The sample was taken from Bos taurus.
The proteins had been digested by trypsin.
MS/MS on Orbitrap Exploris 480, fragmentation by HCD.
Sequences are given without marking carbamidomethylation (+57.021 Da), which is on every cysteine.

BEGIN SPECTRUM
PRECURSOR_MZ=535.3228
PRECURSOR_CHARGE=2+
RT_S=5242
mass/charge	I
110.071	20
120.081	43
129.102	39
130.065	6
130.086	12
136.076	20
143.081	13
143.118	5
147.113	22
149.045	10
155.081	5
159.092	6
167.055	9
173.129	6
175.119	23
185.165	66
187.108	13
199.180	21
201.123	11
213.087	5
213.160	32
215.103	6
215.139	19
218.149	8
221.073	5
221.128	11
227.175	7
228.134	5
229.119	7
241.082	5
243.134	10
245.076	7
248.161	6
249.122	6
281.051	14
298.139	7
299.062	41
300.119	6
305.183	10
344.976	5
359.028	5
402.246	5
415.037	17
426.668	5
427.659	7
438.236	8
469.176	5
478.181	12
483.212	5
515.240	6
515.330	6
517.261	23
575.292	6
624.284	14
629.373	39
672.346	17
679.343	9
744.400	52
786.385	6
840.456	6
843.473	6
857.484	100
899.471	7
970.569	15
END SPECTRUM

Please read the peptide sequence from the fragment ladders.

The precursor at m/z 535.3228, charge 2+, has a neutral mass of 1068.631 Da.

We read the y series from the C-terminus, starting from water plus a proton (19.018):
y1 175.119: +156.101 = R
y3 402.246: +227.127 = a mass that would fit A + R, or L/I + N, or Q + V
y4 515.330: +113.084 = L/I
y5 629.373: +114.043 = N
y6 744.400: +115.027 = D
y7 857.484: +113.084 = L/I
y8 970.569: +113.085 = L/I
Gap from the last y ion to MH+: 99.07 = V

Sequence with mass gaps: VLLDNL[gap 227.127]R. L = Leu or Ile.

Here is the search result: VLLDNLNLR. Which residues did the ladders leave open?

- NL: calculated 227.127, observed 227.127
Whole peptide: calculated 1068.629 Da, measured 1068.631.

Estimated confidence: 99%
Peak assignments:
857.48: y7
185.17: a2
744.40: y6
629.37: y5
213.16: b2
175.12: y1
970.57: y8
515.33: y4
840.46: y7-NH3
402.25: y3